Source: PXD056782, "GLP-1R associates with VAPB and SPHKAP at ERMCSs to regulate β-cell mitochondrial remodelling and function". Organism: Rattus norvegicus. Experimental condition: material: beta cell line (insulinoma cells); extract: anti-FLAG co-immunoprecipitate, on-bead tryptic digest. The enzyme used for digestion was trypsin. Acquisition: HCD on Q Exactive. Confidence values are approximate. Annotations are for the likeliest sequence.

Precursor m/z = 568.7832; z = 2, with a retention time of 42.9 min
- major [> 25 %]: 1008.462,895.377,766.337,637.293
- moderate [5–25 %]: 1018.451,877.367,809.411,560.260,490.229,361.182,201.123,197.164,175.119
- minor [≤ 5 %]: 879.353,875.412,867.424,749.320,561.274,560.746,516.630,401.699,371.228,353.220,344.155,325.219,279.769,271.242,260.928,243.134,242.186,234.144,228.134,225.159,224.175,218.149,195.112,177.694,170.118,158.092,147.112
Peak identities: 175.119 y1+; 361.182 y3+; 490.229 y4+; 637.293 y5+; 766.337 y6+; 895.377 y7+; 1008.462 y8+; 242.186 b2+; 371.228 b3+; 158.092 y1-NH3+; 344.155 y3-NH3+; 877.367 y7-H2O+; 224.175 b2-H2O+; 225.159 b2-NH3+; 353.220 b3-H2O+; 243.134 int LE
Putative peptide: KLEEFEGER (confidence 0.99)
Calculated monoisotopic mass: 1135.5510 Da
Cleavages seen: 7 of 8
Measured neutral mass: 1135.552 Da
Residues whose order the peaks leave open: G7-E8